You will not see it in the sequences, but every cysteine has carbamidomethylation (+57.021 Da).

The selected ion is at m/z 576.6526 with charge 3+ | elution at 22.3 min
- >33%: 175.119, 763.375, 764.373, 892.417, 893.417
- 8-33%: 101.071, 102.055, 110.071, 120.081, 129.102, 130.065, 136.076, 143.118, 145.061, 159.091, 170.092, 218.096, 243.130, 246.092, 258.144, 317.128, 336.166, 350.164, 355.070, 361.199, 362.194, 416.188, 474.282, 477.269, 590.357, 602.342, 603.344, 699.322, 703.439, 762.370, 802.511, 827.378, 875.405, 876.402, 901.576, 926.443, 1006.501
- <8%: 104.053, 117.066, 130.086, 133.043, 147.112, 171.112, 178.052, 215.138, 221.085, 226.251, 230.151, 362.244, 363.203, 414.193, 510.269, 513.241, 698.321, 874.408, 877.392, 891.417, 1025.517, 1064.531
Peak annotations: 147.112 -> y1 +K, 362.244 -> y3 +SK, 477.269 -> y4 +D, 590.357 -> y5 +L, 703.439 -> y6 +L, 802.511 -> y7 +V, 901.576 -> y8 +V, 416.188 -> b4, 513.241 -> b5 +P, 699.322 -> b6 +W, 350.164 -> b6^2, 827.378 -> b7 +Q, 414.193 -> b7^2, 926.443 -> b8 +V, 1025.517 -> b9 +V, 129.102 -> y1-H2O, 130.086 -> y1-NH3, 101.071 -> immonium Q, 159.091 -> immonium W
Proposed peptide: RGDSPWQVVLLDSKK (0.99)
Modifications: none; Calculated monoisotopic mass: 1726.9366 Da; Mass error: -0.4 ppm; Matched intensity: 24%; Bonds covered: 10 of 14; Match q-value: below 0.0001; Species: Homo sapiens; Order taken from the database: R1-S4, S13-K14

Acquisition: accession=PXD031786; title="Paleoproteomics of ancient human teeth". The sample material stems from Homo sapiens. Sample conditions: material: ancient tooth. The digest was prepared with trypsin. Spectra from Orbitrap Exploris 480.